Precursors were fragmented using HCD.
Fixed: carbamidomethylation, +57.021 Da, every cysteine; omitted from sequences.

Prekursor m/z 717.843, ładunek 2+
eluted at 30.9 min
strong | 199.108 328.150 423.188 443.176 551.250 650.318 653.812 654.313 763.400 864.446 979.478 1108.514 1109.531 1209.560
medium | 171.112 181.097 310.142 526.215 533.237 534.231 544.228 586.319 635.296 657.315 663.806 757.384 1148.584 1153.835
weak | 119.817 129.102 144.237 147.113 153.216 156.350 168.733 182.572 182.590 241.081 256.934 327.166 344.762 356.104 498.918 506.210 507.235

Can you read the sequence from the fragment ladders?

Given a precursor m/z of 717.843 and a charge of 2+, the neutral mass equals 1433.671 Da.

y series from the C-terminal end, starting value H2O + H+ (19.018):
y1 147.113: +128.095 = K
y3 423.188: +276.075 = possibly E + M(+15.99) (order not shown)
y4 551.250: +128.062 = Q
y5 650.318: +99.068 = V
y6 763.400: +113.082 = L/I
y7 864.446: +101.046 = T
y8 979.478: +115.032 = D
y9 1108.514: +129.036 = E
y10 1209.560: +101.046 = T
Spacing between the final y ion and MH+: 225.12 = possibly P + Q (order not shown)

Combined: [gap 225.12]TEDTLVQ[gap 276.075]K. These steps give only the mass of each gap. L stands for leucine or isoleucine, which have the same mass.

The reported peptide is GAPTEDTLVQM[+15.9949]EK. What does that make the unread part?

225.12 Da is GAP, whose residues add up to 225.111.
276.075 Da is M[+15.9949]E, whose residues add up to 276.078.
Whole peptide: calculated 1433.671 Da, measured 1433.671.

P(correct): 99%
Annotated peaks: 129.10 -> y1-H2O+; 147.11 -> y1+; 171.11 -> internal-PT-CO; 181.10 -> internal-PT-H2O; 199.11 -> internal-PT; 310.14 -> internal-PTE-H2O; 327.17 -> b4+; 328.15 -> internal-PTE; 423.19 -> y3+; 443.18 -> internal-PTED; 533.24 -> y4-H2O+; 534.23 -> y4-NH3+; 544.23 -> internal-PTEDT; 551.25 -> y4+; 586.32 -> y5-CH4SO+; 650.32 -> y5+; 653.81 -> y11++; 654.31 -> y11++ isotope; 763.40 -> y6+; 864.45 -> y7+; 979.48 -> y8+; 1108.51 -> y9+; 1209.56 -> y10+